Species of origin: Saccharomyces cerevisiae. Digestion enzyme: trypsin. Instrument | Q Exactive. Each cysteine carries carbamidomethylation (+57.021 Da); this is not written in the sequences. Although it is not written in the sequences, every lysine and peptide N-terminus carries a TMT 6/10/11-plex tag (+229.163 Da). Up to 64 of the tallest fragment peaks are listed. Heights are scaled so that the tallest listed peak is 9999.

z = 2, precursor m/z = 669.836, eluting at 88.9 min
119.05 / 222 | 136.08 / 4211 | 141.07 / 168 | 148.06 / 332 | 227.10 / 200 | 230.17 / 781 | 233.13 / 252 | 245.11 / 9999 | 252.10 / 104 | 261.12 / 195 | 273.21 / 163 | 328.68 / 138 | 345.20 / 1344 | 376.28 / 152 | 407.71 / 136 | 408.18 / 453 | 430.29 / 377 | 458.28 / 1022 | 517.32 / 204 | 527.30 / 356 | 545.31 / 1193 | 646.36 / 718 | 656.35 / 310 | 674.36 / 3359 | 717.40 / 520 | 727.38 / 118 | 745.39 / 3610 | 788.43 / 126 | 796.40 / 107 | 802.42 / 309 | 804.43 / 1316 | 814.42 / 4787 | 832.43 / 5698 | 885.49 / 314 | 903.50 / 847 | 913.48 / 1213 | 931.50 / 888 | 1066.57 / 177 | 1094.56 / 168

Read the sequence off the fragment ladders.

Since the precursor at m/z 669.836 has charge 2+, its neutral mass is 1337.657 Da.

The y ions, taken from the C-terminus, build up from water plus a proton (19.018):
y1 148.06: +129.04 = E
y2 245.11: +97.05 = P
y3 408.18: +163.07 = Y
Delta (MH+ - last y): 930.48 = an unassigned stretch

Start at 1.007 (a proton) and follow the b series from the N-terminus:
b1 345.20: +344.19 = D with the terminal +229.16
b2 458.28: +113.08 = L/I
b3 545.31: +87.03 = S
b4 674.36: +129.05 = E
b5 745.39: +71.03 = A
b6 832.43: +87.04 = S
b7 931.50: +99.07 = V
b8 1094.56: +163.06 = Y
MH+ - H2O - last b ion: 226.09 = a mass that would fit E + P

Match: DLSEASVYPE, calculated mass 1337.655 Da. Telling L from I takes more than these masses.

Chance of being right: 99%
Marked peaks: 136.08 imm. Y, 148.06 y1, 227.10 y2-H2O, 230.17 whole tag, 233.13 int(YP-CO), 245.11 y2, 261.12 int(YP), 345.20 b1, 408.18 y3, 430.29 a2, 458.28 b2, 517.32 a3, 527.30 b3-H2O, 545.31 b3, 646.36 a4, 656.35 b4-H2O, 674.36 b4, 717.40 a5, 727.38 b5-H2O, 745.39 b5, 804.43 a6, 814.42 b6-H2O, 832.43 b6, 903.50 a7, 913.48 b7-H2O, 931.50 b7, 1066.57 a8, 1094.56 b8